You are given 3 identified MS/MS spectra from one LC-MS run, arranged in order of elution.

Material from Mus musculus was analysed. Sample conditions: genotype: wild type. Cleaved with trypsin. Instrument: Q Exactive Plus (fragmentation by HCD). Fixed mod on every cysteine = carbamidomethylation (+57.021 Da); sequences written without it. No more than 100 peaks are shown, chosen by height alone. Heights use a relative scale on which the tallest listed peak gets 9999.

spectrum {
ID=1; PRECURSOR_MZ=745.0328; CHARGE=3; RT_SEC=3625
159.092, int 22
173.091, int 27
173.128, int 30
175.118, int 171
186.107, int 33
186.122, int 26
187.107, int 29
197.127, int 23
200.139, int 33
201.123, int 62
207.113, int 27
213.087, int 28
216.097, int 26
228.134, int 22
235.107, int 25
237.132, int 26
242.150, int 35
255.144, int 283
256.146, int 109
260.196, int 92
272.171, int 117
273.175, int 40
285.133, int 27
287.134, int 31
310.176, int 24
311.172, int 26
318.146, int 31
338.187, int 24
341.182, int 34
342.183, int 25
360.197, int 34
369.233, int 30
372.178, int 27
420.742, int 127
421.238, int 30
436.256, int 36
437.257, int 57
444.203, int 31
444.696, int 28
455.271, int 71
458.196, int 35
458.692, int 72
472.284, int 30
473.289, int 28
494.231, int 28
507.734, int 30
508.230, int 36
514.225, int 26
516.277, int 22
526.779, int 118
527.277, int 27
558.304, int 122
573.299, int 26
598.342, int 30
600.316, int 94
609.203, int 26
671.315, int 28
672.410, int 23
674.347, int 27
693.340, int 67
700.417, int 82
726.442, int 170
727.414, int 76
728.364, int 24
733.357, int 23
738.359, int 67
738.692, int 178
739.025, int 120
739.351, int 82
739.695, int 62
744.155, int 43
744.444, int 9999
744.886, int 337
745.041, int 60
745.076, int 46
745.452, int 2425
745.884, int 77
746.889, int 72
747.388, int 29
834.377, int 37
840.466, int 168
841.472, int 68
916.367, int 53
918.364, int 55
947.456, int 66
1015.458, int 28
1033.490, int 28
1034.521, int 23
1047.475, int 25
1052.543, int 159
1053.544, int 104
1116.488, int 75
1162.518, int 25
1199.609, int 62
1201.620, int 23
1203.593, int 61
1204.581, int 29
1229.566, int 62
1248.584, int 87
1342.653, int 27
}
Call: QCEAHLGHVFPDGPKPTGQR as its M+2 isotope
P(correct): 85%
Mods: only the fixed ones | Calculated mass: 2230.0702 Da
Interpreted peaks:
y1: 175.118
TGQ internal: 287.134
y3: 360.197
y8++: 420.742
b8-H2O++: 458.196
b8-NH3++: 458.692
b9-H2O++: 507.734
b9-NH3++: 508.230
y10++: 526.779
y10++ isotope: 527.277
y5: 558.304
y11++: 600.316
b5-NH3: 609.203
prec-H2O+++: 738.359
prec-NH3+++: 738.692
prec-NH3+++ isotope: 739.025
y8: 840.466
y8 isotope: 841.472
b8-NH3: 916.367
b9-NH3: 1015.458
y10-H2O: 1034.521
y10: 1052.543
y10 isotope: 1053.544
b10-NH3: 1162.518
y11: 1199.609

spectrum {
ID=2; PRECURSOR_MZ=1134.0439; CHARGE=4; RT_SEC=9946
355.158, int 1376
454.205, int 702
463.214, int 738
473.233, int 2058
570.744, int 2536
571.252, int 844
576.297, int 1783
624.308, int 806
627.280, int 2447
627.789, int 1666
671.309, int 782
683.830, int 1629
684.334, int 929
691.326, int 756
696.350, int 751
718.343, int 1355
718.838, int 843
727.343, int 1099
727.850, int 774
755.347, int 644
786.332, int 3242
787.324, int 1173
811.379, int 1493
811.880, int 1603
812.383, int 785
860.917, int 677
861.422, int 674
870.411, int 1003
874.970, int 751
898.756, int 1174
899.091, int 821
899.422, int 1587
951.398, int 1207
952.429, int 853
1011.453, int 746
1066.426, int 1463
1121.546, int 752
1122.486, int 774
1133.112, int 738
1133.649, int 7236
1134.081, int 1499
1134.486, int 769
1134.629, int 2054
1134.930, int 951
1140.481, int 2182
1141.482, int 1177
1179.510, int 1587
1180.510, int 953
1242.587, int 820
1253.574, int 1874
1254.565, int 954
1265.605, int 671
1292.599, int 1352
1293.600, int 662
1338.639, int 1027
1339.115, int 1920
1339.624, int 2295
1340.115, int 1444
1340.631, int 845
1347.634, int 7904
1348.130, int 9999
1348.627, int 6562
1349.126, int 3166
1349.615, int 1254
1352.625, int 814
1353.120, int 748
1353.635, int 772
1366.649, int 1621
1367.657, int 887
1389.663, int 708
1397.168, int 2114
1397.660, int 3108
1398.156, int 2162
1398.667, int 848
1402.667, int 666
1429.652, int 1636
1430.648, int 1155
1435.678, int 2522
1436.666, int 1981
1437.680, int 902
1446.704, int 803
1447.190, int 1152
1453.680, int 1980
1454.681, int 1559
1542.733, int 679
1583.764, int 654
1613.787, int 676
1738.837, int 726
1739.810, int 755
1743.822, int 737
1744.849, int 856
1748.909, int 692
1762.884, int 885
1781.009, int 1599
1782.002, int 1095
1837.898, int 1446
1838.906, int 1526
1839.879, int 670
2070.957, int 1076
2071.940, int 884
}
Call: DNDGRLDPQELLSWVVPNNQGIAQEEALHLIDEMDLNSDK as its M+2 isotope
P(correct): 98%
Mods: none | Calculated mass: 4530.1609 Da
Interpreted peaks:
PQE internal: 355.158
PNNQ internal: 454.205
y4: 463.214
b10++: 570.744
y5: 576.297
PNNQGI internal: 624.308
b11++: 627.280
b6: 671.309
b12++: 683.830
b12++ isotope: 684.334
y6: 691.326
b13-H2O++: 718.343
b13-H2O++ isotope: 718.838
b13++: 727.343
b13++ isotope: 727.850
b7: 786.332
b14-H2O++: 811.379
b14-H2O++ isotope: 811.880
b14-H2O++ 2nd isotope: 812.383
b15-H2O++: 860.917
b15-H2O++ isotope: 861.422
y24+++: 898.756
y24+++ isotope: 899.091
y24+++ 2nd isotope: 899.422
y8: 951.398
b9: 1011.453
y9: 1066.426
b10-H2O: 1122.486
b10: 1140.481
b10 isotope: 1141.482
y10: 1179.510
y10 isotope: 1180.510
b11: 1253.574
y11: 1292.599
y11 isotope: 1293.600
y24-H2O++: 1338.639
y24-NH3++: 1339.115
y24-NH3++ isotope: 1339.624
y24-NH3++ 2nd isotope: 1340.115
y24++: 1347.634
y24++ isotope: 1348.130
y24++ 2nd isotope: 1348.627
y24++ 3rd isotope: 1349.126
b12: 1366.649
b12 isotope: 1367.657
y25++: 1397.168
y25++ isotope: 1397.660
y25++ 2nd isotope: 1398.156
y25++ 3rd isotope: 1398.667
y12: 1429.652
y12 isotope: 1430.648
b13-H2O: 1435.678
y26++: 1446.704
b13: 1453.680
b13 isotope: 1454.681
y13: 1542.733
y14: 1613.787
b15: 1738.837
b16: 1837.898
b16 isotope: 1838.906
y18: 2070.957

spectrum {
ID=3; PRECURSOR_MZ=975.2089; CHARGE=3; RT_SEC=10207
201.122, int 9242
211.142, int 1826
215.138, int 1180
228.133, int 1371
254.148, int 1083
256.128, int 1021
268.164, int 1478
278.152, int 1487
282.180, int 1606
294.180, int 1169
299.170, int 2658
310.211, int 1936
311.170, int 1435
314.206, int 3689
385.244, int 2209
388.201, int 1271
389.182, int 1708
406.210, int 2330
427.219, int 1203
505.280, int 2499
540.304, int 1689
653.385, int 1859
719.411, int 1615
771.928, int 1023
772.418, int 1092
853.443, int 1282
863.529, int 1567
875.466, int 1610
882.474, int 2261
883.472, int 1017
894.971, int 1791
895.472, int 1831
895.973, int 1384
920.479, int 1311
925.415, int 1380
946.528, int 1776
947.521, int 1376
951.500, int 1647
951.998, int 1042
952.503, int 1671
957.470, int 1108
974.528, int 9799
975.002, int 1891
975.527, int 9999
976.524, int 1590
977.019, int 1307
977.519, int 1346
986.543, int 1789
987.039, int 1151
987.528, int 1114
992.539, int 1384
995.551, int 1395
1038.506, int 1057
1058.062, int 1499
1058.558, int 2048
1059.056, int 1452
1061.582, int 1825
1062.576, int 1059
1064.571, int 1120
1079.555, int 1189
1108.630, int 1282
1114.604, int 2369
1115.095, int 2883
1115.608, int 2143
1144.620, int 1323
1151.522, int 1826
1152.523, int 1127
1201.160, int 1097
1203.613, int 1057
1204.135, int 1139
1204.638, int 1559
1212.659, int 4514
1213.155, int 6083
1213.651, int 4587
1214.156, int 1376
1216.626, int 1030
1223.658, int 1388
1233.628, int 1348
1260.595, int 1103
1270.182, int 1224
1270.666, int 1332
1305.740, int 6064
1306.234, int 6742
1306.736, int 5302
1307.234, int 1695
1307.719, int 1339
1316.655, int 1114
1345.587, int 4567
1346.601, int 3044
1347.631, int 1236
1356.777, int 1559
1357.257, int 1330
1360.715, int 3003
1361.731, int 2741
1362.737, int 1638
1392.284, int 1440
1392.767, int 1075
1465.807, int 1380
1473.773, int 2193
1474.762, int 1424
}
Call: TVIANPVLYLNNHIHDILYTIVQMK as its M+1 isotope
P(correct): 99%
Mods: none | Calculated mass: 2921.5837 Da
Interpreted peaks:
b2: 201.122
y2: 278.152
IAN internal: 299.170
PVL internal: 310.211
NPV internal: 311.170
b3: 314.206
b4: 385.244
y3-H2O: 388.201
y3-NH3: 389.182
y3: 406.210
y4: 505.280
y6: 719.411
y7: 882.474
y7 isotope: 883.472
y8: 995.551
y17++: 1058.062
y17++ isotope: 1058.558
y17++ 2nd isotope: 1059.056
y9: 1108.630
y18++: 1114.604
b20-NH3++: 1144.620
b21-NH3++: 1201.160
y20-NH3++: 1204.135
y20-NH3++ isotope: 1204.638
y20++: 1212.659
y20++ isotope: 1213.155
y20++ 2nd isotope: 1213.651
y20++ 3rd isotope: 1214.156
y10: 1223.658
y11: 1360.715